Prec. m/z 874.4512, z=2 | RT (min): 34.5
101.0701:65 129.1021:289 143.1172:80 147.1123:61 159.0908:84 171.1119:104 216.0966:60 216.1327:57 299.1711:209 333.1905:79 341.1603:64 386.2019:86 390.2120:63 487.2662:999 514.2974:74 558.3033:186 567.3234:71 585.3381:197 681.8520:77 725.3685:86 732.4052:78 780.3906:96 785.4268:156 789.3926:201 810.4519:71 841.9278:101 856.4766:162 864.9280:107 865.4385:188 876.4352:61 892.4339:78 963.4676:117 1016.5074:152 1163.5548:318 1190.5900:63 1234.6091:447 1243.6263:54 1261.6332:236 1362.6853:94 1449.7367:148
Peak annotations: 101.0701 (imm Q), 129.1021 (y1-H2O+), 143.1172 (a2+), 147.1123 (y1+), 159.0908 (imm W), 171.1119 (b2+), 216.0966 (internal QS), 216.1327 (internal SK), 299.1711 (b3+), 333.1905 (y2+), 341.1603 (internal PGW), 386.2019 (b4+), 390.2120 (y3+), 487.2662 (y4+), 514.2974 (b5+), 558.3033 (y5+), 567.3234 (b6-H2O+), 585.3381 (b6+), 681.8520 (y13++), 725.3685 (y14++), 732.4052 (b7+), 780.3906 (y15-H2O++), 785.4268 (y8+), 789.3926 (y15++), 856.4766 (y9+), 865.4385 (prec-H2O++), 892.4339 (b8+), 963.4676 (b9+), 1016.5074 (y10+), 1163.5548 (y11+), 1190.5900 (b12+), 1234.6091 (y12+), 1243.6263 (b13-H2O+), 1261.6332 (b13+), 1362.6853 (y13+), 1449.7367 (y14+)
What it could be:
1. AVQSKAFC[+57.0215]AGGLAPGWK - high, 99%
PTMs: carbamidomethylation on C8
Calculated mass: 1746.8876 Da
Mass error: +0.2 ppm
Bonds covered: 13 of 16
Precursor neutral mass: 1746.888 Da
Stretches of unproven order: A1-V2, G10-L12

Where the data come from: The sample: run type: standard. Fragmented using HCD. Origin: chemical peptide synthesis.